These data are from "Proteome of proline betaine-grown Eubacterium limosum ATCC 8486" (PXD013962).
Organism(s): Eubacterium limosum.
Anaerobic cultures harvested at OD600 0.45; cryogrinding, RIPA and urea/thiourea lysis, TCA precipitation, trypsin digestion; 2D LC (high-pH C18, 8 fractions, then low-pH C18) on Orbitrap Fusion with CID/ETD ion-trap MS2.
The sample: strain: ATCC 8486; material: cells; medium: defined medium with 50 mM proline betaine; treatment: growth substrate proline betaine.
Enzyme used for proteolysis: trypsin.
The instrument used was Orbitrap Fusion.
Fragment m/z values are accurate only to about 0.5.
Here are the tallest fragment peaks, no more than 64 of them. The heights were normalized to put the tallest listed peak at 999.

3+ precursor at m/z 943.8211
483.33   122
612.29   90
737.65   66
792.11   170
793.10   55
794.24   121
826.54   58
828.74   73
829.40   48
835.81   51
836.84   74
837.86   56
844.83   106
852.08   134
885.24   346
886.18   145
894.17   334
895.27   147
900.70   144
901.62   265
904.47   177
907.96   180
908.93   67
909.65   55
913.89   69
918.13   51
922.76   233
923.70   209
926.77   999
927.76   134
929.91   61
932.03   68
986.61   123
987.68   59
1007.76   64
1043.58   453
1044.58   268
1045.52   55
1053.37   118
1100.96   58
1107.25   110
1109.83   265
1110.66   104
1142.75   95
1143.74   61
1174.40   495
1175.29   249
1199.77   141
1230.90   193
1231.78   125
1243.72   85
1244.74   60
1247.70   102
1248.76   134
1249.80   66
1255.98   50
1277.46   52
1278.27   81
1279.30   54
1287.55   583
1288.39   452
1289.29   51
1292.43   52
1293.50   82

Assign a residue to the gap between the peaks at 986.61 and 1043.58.
For a gap of 56.97, the match is glycine (G), with residue mass 57.02.

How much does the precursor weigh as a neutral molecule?
2828.441 Da, where the mass equals 3 times (m/z − 1.00728).

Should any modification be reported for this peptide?
The answer is yes: carbamidomethylation on C19.

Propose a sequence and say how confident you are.
IPGHIELLGEGMPEITVGC[+57.0215]TIEIIHT
Reliability: 99%

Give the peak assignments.
y4 (483.33) | y5 (612.29) | b14++ (737.65) | y14++ (792.11) | b15++ (794.24) | y7 (826.54) | b16++ (844.83) | b17++ (894.17) | b25+++ (904.47) | b18++ (922.76) | y8 (986.61) | y8 isotope (987.68) | y9 (1043.58) | y9 isotope (1044.58) | b20++ (1053.37) | b21++ (1109.83) | y10 (1142.75) | y10 isotope (1143.74) | b22++ (1174.40) | b23++ (1230.90) | y11 (1243.72) | y11 isotope (1244.74) | b12 (1247.70) | b24-H2O++ (1278.27) | b24++ (1287.55)

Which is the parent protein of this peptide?
PTS glucitol/sorbitol transporter subunit IIA (B2M23_04060, A0A0U2MC79), residues 94 to 119.

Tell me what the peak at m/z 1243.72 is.
Identity of m/z 1243.72: y11 - the last 11 residues (TVGCTIEIIHT), charge 1+.

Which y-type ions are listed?
y4, y5, y7, y8, y9, y10, y11 and y14.